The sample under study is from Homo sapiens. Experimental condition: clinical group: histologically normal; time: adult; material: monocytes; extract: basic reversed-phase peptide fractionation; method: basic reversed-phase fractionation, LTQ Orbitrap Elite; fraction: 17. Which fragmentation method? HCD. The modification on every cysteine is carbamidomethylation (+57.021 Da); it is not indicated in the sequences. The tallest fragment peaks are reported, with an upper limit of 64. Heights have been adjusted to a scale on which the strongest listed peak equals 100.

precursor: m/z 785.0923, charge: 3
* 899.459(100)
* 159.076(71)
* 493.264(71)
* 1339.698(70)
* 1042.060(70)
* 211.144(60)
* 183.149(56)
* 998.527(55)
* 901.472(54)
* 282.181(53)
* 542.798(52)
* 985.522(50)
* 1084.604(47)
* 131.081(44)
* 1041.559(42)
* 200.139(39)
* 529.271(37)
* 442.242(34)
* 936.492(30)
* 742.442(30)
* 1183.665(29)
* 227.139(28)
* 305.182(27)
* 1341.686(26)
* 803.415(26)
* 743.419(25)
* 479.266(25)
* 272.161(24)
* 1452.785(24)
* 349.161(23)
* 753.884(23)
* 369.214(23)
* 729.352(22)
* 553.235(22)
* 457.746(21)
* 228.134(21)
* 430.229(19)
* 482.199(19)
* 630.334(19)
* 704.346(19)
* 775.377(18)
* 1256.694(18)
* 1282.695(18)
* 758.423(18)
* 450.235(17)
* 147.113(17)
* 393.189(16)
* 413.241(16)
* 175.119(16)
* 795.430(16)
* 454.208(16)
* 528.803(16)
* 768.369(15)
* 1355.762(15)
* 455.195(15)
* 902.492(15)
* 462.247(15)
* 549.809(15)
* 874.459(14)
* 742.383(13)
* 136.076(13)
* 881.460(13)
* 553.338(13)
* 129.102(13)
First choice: SALPLAPNHLGGGAVVLGAESHASK (high, 99%)
Modified residues: none | Formula: C103H169N31O32 | Calculated mass: 2352.2550 Da | Share of listed intensity explained: 53% | Cleavages seen: 15 of 24 | Protein match: Syntaxin-5 (STX5, Q13190) | Residues: 217-241 | Taxon: Homo sapiens | Neutral mass: 2352.255 Da | Order not shown by the fragments: S1-A2, P7-N8, G11-V15, L17-G18, A19-E20, A23-S24
Fragment matches:
y1-H2O 129.102
a2 131.081
y1 147.113
b2 159.076
int(LP-CO) 183.149
int(LP) 211.144
int(LGG) 228.134
b3 272.161
int(ALP) 282.181
y3 305.182
int(PNH) 349.161
b4 369.214
y4 442.242
y9(2+) 450.235
int(PNHL) 462.247
y5 529.271
b6 553.338
int(PLAPNH) 630.334
y7 729.352
y8-H2O 768.369
y17(2+) 795.430
y9 899.459
y20(2+) 936.492
y10 998.527
y22(2+) 1041.559
y22(2+) isotope 1042.060
y15 1339.698
y16 1452.785